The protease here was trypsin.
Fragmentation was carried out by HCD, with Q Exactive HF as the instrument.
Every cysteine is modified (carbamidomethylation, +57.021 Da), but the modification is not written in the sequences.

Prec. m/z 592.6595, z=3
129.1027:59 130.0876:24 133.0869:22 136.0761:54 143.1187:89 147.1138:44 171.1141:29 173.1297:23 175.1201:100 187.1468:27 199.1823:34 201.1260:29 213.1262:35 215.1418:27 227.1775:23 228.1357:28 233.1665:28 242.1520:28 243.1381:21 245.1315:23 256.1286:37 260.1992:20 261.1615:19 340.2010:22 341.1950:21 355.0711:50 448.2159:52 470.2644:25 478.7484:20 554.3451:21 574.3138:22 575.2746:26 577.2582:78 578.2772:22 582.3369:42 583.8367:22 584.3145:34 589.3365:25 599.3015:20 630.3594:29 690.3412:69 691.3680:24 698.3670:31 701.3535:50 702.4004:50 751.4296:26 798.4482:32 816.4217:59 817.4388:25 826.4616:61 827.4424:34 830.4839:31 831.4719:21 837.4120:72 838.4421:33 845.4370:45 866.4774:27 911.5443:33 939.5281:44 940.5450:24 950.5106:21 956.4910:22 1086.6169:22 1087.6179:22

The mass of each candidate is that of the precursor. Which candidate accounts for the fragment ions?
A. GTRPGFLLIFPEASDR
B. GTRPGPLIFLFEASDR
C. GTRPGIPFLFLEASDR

Pick C, GTRPGIPFLFLEASDR. Matched b and y ions by option: 3 for A, 6 for B and 11 for C.

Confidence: 99%
Peaks accounted for: 175.1201 is y1; 448.2159 is y4; 577.2582 is y5; 690.3412 is y6; 837.4120 is y7; 950.5106 is y8; 582.3369 is b6; 340.2010 is b7^2; 826.4616 is b8; 939.5281 is b9; 1086.6169 is b10; 554.3451 is a6; 911.5443 is a9; 1087.6179 is b10 iso1